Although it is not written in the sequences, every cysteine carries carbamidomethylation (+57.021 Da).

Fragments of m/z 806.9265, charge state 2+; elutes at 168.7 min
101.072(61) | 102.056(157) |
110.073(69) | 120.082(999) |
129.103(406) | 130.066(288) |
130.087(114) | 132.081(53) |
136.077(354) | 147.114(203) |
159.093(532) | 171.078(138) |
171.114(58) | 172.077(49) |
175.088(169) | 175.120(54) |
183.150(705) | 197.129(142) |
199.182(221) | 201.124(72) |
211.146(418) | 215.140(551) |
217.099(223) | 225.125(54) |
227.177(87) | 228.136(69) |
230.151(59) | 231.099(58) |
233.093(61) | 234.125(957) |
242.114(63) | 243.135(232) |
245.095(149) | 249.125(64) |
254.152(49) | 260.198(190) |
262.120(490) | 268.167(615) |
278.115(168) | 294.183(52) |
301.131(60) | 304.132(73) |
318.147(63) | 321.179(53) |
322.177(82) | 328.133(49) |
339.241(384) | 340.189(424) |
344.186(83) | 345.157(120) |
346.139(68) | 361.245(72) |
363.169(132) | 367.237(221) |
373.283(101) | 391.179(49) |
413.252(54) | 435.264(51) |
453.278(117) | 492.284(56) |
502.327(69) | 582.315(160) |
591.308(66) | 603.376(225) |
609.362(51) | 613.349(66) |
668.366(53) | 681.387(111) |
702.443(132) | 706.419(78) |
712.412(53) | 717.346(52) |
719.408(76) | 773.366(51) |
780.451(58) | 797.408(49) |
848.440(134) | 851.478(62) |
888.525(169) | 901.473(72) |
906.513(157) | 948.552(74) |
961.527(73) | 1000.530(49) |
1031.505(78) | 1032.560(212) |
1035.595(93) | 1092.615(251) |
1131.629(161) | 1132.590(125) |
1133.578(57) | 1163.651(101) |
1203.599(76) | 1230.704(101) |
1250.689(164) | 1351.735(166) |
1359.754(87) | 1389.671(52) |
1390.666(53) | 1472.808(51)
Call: NFTSAGFWVTELLK [0.99]
Precursor mass error: +5.4 ppm; Share of listed intensity explained: 39%; Backbone bonds with an ion: 12 of 13; Protein: enoyl-[acyl-carrier-protein] reductase (ETR1, A0A1D8PIW1); Species: Candida albicans; Measured neutral mass: 1611.838 Da; Stretches of unproven order: N1-F2
Fragment annotation: y1 (147.114); y2 (260.198); y3 (373.283); y4 (502.327); y5 (603.376); y6 (702.443); y7 (888.525); y8 (1035.595); y9 (1092.615); y10 (1163.651); y11 (1250.689); y12 (1351.735); b2 (262.120); b3 (363.169); y1-H2O (129.103); y1-NH3 (130.087); b2-NH3 (245.095); b3-H2O (345.157); b3-NH3 (346.139); a2 (234.125); int. TEL (344.186); int. GFW (391.179); imm E (102.056); imm F (120.082); imm W (159.093)
Likely co-fragmented peptide: ELPLGVPLEIEVVAIEKDDTKL [z=3] - b2 (243.135); b3 (340.189); y3 (361.245); b6 (609.362); b7 (706.419); y7 (848.440); b9 (948.552); y8 (961.527); y9 (1032.560); y10 (1131.629); y11 (1230.704); y12 (1359.754)

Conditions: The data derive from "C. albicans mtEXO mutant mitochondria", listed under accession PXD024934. Taxonomy: Candida albicans. Sample conditions: material: isolated mitochondria; extract: FASP trypsin digest. Protein cleavage by trypsin. Mass spectrometer: LTQ Orbitrap Elite. Fragmentation method: HCD.